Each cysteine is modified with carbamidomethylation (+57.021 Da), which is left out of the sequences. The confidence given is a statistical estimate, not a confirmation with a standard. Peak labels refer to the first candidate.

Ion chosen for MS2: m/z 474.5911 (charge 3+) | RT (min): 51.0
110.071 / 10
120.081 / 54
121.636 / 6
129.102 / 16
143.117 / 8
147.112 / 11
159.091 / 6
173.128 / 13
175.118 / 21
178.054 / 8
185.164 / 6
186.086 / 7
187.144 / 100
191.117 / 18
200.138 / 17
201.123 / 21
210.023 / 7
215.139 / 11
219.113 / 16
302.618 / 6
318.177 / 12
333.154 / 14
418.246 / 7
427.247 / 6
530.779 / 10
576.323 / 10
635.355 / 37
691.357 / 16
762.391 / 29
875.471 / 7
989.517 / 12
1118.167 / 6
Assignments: 175.118 = y1 +R | 576.323 = y4 +ICK | 691.357 = y5 +D | 762.391 = y6 +A | 875.471 = y7 +I | 989.517 = y8 +N | 530.779 = y9 2+ +A | 215.139 = b2 +TI | 187.144 = a2 | 186.086 = int. AN | 191.117 = int. FA-CO | 219.113 = int. FA | 333.154 = int. FAN | 120.081 = immonium F
ID: TIFANIADICKR
How sure: almost certain
Mods: only the fixed ones
Elemental formula: C62H104N18O18S
Calculated mass: 1420.7497 Da
Matched intensity: 61%
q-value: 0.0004
From protein: Translation initiation factor IF2/IF5 domain-containing protein (ASPBRDRAFT_191860, A0A1L9UV84)
Location: 169-180
Protein's organism: Aspergillus brasiliensis
Neutral mass: 1420.751 Da
Residues the ladder does not order: T1-I2, I9-K11

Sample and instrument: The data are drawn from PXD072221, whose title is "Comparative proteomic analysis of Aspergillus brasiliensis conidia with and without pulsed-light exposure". Organism: Aspergillus brasiliensis CBS 101740. Digestion was done with trypsin. The peptides were measured on Q Exactive HF.